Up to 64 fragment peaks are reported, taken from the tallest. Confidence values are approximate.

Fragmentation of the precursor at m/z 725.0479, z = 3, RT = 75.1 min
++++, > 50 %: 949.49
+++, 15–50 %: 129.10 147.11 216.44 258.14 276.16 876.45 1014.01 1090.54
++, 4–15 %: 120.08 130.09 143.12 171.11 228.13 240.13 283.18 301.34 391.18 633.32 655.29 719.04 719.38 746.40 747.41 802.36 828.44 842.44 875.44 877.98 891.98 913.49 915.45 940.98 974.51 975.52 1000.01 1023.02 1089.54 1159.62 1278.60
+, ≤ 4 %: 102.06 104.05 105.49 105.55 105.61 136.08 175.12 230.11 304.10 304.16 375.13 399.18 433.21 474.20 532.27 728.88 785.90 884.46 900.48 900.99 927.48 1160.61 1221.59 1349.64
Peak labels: 147.11 = y_1 +K, 276.16 = y_2 +E, 391.18 = y_3 +D, 1159.62 = y_11, 399.18 = b_3 +(-17.03)-QMR, 655.29 = b_6 +QGA, 802.36 = b_7 +F, 915.45 = b_8 +L, 728.88 = b_13^2+, 785.90 = b_15^2+ +GG, 842.44 = b_16^2+ +L, 891.98 = b_17^2+ +V, 949.49 = b_18^2+ +D, 1014.01 = b_19^2+ +E, 129.10 = y_1-18, 130.09 = y_1-17, 258.14 = y_2-18, 927.48 = y_9-17, 940.98 = b_18-17^2+, 719.04 = prec-18^3+, 719.38 = prec-17^3+, 102.06 = Imm-E, 104.05 = Imm-M, 120.08 = Imm-F
Rank 1: (-17.03)-QMRQGAFLVNTARGGLVDEK
ID confidence: almost certain, 99%
PTMs: cyclisation to pyroglutamate on the N-terminus
Monoisotopic mass: 2172.1110 Da
Precursor mass error: +5.0 ppm
Share of listed intensity explained: 56%
Cleavages seen: 11 of 19
Source protein: C-terminal-binding protein 1 (Ctbp1, O88712)
Looks chimeric with: VAGMDVELTVEER, 2+, precursor 724.36. Ions: 171.11 = b_2, 175.12 = y_1, 228.13 = b_3, 304.16 = y_2, 433.21 = y_3, 474.20 = b_5, 532.27 = y_4, 633.32 = y_5, 746.40 = y_6, 875.44 = y_7, 974.51 = y_8, 1089.54 = y_9

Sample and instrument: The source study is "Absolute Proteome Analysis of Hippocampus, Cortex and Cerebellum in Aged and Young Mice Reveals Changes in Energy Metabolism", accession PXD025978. Species: Mus musculus. Label-free total protein approach proteomics comparing young (1 month) and aged (22 month) mouse brains. Hippocampus, frontal cortex and cerebellum from five animals per age group were analysed to assess age-related changes in energy metabolism and neurotransmission proteins. The sample: strain: C57BL/10J; extract: SDS lysate, MED FASP LysC and trypsin digest. Protease for the digest: trypsin. Mass spectrometer Q Exactive HF, fragmentation HCD.